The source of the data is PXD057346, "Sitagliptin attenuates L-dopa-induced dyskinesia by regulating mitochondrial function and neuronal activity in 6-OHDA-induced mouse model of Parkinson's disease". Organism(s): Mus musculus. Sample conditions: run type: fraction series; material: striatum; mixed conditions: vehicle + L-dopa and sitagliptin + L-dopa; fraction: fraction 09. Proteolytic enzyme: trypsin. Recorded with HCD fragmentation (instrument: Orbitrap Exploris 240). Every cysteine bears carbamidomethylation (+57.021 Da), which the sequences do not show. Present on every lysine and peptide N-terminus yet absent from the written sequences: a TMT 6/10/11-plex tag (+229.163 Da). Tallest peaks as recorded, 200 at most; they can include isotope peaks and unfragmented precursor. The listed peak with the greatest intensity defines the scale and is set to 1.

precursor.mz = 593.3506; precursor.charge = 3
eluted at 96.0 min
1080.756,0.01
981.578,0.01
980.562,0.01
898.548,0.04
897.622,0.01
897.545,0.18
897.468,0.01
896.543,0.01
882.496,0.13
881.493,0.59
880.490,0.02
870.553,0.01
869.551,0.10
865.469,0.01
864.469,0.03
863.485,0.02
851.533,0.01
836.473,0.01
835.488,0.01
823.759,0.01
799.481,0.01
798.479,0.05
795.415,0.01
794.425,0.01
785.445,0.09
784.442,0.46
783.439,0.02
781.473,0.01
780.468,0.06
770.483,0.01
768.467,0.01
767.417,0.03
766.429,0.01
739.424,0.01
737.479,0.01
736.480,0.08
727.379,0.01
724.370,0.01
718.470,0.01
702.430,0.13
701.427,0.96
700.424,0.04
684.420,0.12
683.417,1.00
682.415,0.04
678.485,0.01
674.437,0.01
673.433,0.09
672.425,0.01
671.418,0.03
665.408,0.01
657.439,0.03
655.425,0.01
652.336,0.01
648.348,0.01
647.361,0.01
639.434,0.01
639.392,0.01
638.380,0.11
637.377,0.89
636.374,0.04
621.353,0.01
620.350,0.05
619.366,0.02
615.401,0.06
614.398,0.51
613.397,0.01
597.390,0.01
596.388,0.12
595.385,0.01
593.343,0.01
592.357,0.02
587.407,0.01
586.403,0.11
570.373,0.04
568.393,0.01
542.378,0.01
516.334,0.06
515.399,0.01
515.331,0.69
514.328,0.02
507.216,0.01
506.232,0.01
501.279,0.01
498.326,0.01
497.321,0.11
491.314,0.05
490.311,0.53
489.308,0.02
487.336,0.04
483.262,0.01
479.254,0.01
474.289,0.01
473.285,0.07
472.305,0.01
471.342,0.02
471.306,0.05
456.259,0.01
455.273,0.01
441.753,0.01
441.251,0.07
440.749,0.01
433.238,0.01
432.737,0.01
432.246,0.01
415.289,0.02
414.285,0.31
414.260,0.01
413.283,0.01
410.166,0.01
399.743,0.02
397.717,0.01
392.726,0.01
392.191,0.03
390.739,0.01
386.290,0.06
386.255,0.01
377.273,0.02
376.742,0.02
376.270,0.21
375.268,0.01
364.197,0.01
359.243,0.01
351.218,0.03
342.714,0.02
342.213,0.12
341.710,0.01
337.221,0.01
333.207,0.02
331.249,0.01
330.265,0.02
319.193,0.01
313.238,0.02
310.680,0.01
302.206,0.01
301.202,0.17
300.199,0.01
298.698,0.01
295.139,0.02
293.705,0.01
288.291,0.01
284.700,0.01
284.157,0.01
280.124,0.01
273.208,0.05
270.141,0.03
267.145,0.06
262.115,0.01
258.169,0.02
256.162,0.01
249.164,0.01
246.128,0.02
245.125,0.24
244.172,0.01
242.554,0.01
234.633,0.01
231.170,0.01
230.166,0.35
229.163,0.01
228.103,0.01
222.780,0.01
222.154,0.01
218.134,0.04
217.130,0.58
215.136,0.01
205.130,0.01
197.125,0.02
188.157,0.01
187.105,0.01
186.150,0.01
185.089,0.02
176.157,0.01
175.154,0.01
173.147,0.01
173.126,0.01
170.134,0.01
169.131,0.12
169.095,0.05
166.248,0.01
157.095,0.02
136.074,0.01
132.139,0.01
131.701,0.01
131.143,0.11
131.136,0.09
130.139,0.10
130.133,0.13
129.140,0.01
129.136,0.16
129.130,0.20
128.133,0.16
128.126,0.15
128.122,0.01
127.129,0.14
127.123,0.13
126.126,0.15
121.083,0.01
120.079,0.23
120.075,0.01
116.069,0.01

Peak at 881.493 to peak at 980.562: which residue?
The residue matching the gap of 99.069 is valine (V), residue mass 99.068.

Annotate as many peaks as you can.
376.27 y1 | 490.31 y2 | 637.38 y3 | 319.19 y3++ | 784.44 y4 | 392.73 y4++ | 881.49 y5 | 441.25 y5++ | 980.56 y6 | 739.42 y11++ | 301.20 b1 | 414.29 b2 | 515.33 b3 | 614.40 b4 | 701.43 b5 | 798.48 b6 | 897.55 b7 | 359.24 y1-NH3 | 473.29 y2-NH3 | 619.37 y3-H2O | 620.35 y3-NH3 | 310.68 y3-NH3++ | 766.43 y4-H2O | 767.42 y4-NH3 | 864.47 y5-NH3 | 432.74 y5-NH3++ | 497.32 b3-H2O | 596.39 b4-H2O | 683.42 b5-H2O | 780.47 b6-H2O | 273.21 a1 | 386.29 a2 | 487.34 a3 | 586.40 a4 | 673.43 a5 | 770.48 a6 | 869.55 a7 | 157.10 internal SP-CO | 169.10 internal VS-H2O | 169.13 internal PV-CO | 185.09 internal SP | 187.11 internal VS | 197.13 internal PV | 215.14 internal IT | 217.13 internal PF-CO | 245.13 internal PF | 262.12 internal FN | 267.15 internal FF-CO | 284.16 internal VSP | 295.14 internal FF | 392.19 internal PFF | 506.23 internal PFFN | 120.08 imm F | 230.17 intact tag | 126.13 reporter ion | 127.12 reporter ion | 127.13 reporter ion | 128.12 reporter ion | 128.13 reporter ion | 128.13 reporter ion | 129.13 reporter ion | 129.14 reporter ion | 129.14 reporter ion | 130.13 reporter ion | 130.14 reporter ion | 131.14 reporter ion | 131.14 reporter ion | 121.08 imm F isotope | 132.14 reporter ion isotope | 170.13 internal PV-CO isotope | 218.13 internal PF-CO isotope | 231.17 intact tag isotope | 246.13 internal PF isotope | 302.21 b1 isotope | 377.27 y1 isotope | 415.29 b2 isotope | 433.24 y5-NH3++ isotope | 441.75 y5++ isotope | 474.29 y2-NH3 isotope | 491.31 y2 isotope | 498.33 b3-H2O isotope | 516.33 b3 isotope | 587.41 a4 isotope | 597.39 b4-H2O isotope | 615.40 b4 isotope | 621.35 y3-NH3 isotope | 638.38 y3 isotope | 674.44 a5 isotope | 684.42 b5-H2O isotope | 702.43 b5 isotope | 781.47 b6-H2O isotope | 785.45 y4 isotope | 799.48 b6 isotope | 865.47 y5-NH3 isotope | 870.55 a7 isotope | 882.50 y5 isotope | 898.55 b7 isotope

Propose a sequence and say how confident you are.
AITVSPVPFFNK
Posterior probability: 0.99
Runners-up: none in contention

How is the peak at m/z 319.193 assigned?
Peak m/z 319.193 -> y3++: the last 3 residues (FNK), charge 2+.

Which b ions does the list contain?
b1, b2, b3, b4, b5, b6 and b7.

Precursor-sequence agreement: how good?
With a calculated m/z of 593.3587, the error comes to -13.7 ppm.